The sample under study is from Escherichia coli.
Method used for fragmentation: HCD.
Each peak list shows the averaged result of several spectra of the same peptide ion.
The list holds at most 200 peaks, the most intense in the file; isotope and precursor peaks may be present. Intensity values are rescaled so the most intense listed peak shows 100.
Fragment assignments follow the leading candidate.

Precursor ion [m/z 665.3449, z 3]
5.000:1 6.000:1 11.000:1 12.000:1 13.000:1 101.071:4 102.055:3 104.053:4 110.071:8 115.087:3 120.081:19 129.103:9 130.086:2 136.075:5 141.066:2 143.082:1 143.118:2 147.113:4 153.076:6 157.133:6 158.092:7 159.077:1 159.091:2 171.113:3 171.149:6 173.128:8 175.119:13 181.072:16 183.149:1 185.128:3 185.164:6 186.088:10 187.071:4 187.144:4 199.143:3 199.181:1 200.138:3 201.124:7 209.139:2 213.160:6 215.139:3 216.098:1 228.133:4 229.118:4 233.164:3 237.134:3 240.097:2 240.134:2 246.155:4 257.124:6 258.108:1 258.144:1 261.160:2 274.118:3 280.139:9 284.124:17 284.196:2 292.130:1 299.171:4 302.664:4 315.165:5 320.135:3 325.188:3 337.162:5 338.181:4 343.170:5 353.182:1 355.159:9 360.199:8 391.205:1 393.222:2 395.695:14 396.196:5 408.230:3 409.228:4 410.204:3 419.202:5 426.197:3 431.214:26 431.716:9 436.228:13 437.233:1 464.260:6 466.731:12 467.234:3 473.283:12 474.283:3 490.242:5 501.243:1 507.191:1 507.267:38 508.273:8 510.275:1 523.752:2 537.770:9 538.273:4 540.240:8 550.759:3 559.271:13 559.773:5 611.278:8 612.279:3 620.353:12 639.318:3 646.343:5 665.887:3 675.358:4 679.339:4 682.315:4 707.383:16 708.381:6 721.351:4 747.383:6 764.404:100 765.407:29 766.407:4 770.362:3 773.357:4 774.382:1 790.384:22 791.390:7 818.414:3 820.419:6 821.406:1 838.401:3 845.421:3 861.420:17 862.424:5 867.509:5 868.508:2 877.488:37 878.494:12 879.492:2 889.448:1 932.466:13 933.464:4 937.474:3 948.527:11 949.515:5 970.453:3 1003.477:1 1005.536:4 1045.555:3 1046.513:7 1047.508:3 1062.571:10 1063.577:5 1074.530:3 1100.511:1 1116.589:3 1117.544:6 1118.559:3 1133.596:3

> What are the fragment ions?
ion	m/z
imm(H)	110.071
internal-AA-CO	115.087
imm(F)	120.081
internal-AA	143.082
internal-VA-CO	143.118
a1	153.076
internal-AL-CO	157.133
y1-NH3	158.092
internal-AD-CO	159.077
internal-VA	171.113
y1	175.119
b1	181.072
internal-AL	185.128
internal-AN	186.088
internal-AD	187.071
internal-IN-CO	200.138
internal-IN	228.133
internal-FI-CO	233.164
internal-APA	240.134
y2	246.155
internal-AAN	257.124
internal-ADA	258.108
internal-LGS	258.144
internal-FI	261.160
internal-GSF-H2O	274.118
b2	280.139
internal-PAD	284.124
internal-GSF	292.130
internal-NAL	299.171
b6++	302.664
internal-GVAP	325.188
b3	337.162
b7++	338.181
y3-NH3	343.170
internal-APAD	355.159
y3	360.199
b8++	395.695
b8++ isotope	396.196
a4	408.230
internal-PADAA	426.197
b9++	431.214
b9++ isotope	431.716
b4	436.228
b4 isotope	437.233
b10++	466.731
b10++ isotope	467.234
y4	473.283
y4 isotope	474.283
b5	507.267
b5 isotope	508.273
b11++	523.752
internal-PADAAN	540.240
b12-NH3++	550.759
b12++	559.271
b12++ isotope	559.773
y5	620.353
b7	675.358
y6	707.383
y6 isotope	708.381
y7-NH3	747.383
y7	764.404
y7 isotope	765.407
y7 2nd isotope	766.407
b8	790.384
b8 isotope	791.390
b9	861.420
b9 isotope	862.424
y8	877.488
y8 isotope	878.494
y8 2nd isotope	879.492
b10	932.466
b10 isotope	933.464
y9	948.527
y9 isotope	949.515
y10	1062.571
y10 isotope	1063.577
b12-NH3	1100.511
y11-NH3	1116.589
b12	1117.544
b12 isotope	1118.559
y11	1133.596

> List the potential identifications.
1) (carb)-HVGVAPADAANALGSFINAR - 99%

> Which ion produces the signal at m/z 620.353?
Peak at m/z 620.353, assigned y5: the last 5 residues (FINAR), charge 1+.

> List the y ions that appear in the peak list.
y1, y2, y3, y4, y5, y6, y7, y8, y9, y10 and y11.

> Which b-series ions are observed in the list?
b1, b2, b3, b4, b5, b6, b7, b8, b9, b10, b11 and b12.